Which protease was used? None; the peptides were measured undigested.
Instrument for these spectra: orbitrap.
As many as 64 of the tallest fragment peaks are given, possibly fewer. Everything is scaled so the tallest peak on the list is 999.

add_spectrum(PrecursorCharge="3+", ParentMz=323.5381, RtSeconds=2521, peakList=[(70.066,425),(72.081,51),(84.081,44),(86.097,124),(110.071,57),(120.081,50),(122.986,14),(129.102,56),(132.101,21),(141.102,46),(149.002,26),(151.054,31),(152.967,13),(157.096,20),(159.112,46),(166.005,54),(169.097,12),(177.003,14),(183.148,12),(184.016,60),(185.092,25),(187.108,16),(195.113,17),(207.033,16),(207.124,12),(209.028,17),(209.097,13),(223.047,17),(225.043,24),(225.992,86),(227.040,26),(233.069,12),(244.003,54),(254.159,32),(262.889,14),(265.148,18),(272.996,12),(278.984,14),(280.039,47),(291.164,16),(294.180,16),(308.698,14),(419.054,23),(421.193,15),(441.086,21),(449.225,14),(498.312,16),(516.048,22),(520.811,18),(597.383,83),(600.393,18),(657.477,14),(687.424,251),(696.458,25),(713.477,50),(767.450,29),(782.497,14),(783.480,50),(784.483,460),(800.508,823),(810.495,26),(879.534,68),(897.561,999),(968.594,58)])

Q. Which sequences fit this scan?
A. APSVVRRAL, very strong

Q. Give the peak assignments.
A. y1 132.101 | y6 713.477 | y7 800.508 | y8 897.561 | b2 169.097 | y4-NH3 498.312 | y5-NH3 597.383 | y7-H2O 782.497 | y7-NH3 783.480 | a2 141.102 | prec 968.594 | int. PS-CO 157.096 | int. SV-CO 159.112 | int. PS 185.092 | int. SV 187.108 | immonium P 70.066 | immonium V 72.081 | immonium L/I 86.097

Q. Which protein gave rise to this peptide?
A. Ral guanine nucleotide dissociation stimulator-like 3 (RGL3, Q3MIN7), residues 640 to 648.